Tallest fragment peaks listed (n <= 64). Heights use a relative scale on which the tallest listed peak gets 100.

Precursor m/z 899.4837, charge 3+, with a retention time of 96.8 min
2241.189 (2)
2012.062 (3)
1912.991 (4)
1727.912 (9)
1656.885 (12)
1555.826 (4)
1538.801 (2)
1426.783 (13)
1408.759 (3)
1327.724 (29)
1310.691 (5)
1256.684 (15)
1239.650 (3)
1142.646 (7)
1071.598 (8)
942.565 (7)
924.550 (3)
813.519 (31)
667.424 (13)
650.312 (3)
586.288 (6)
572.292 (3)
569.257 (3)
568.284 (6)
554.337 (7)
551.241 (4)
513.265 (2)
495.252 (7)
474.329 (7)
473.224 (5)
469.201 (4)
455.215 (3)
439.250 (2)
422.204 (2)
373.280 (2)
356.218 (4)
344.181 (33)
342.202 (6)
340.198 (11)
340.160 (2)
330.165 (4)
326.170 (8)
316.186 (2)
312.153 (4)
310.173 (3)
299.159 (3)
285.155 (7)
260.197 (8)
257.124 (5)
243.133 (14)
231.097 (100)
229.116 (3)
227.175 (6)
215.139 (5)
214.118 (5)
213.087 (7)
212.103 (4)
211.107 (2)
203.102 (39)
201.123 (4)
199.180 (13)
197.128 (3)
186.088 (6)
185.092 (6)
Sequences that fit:
- TEIIEVVNAATEVANAEEPNKTILK (prob. 98%)
PTMs: none
Mass error: +0.5 ppm
Bonds covered: 17 of 24
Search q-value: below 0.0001
Stretches of unproven order: T1-E2, I4-V6, N8-A9, P19-K21, L24-K25
Annotated peaks: NA internal at 186.088, TI-H2O internal at 197.128, II-CO internal at 199.180, EV-CO internal at 201.123, a2 at 203.102, EV-H2O internal at 211.107, PN internal at 212.103, b2-H2O at 213.087, VN internal at 214.118, TI internal at 215.139, II internal at 227.175, EV internal at 229.116, b2 at 231.097, EI internal at 243.133, NAA internal at 257.124, y2 at 260.197, VNA internal at 285.155, TEV-H2O internal at 312.153, a3 at 316.186, b3-H2O at 326.170, TEV internal at 330.165, PNK internal at 340.198, IEV internal at 342.202, b3 at 344.181, EII internal at 356.218, y3 at 373.280, b4-H2O at 439.250, y4 at 474.329, y7 at 813.519, y8-H2O at 924.550, y8 at 942.565, y9 at 1071.598, y10 at 1142.646, y11-NH3 at 1239.650, y11 at 1256.684, y12-NH3 at 1310.691, y12 at 1327.724, y13 at 1426.783, y14-NH3 at 1538.801, y14 at 1555.826, y15 at 1656.885, y16 at 1727.912, y18 at 1912.991, y19 at 2012.062

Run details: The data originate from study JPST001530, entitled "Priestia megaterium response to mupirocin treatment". The sample under study is from Priestia megaterium NBRC 15308 = ATCC 14581. The study examines the expression of two isoleucyl-tRNA synthetase genes (ileS1, constitutive; ileS2, stress-induced and conferring mupirocin resistance) in Priestia megaterium. Cells were grown under control conditions and with mupirocin, and their proteomes were analysed. Recorded for this sample: strain: NBRC 15308 (ATCC 14581). Enzyme: trypsin. Instrument of acquisition: Q Exactive.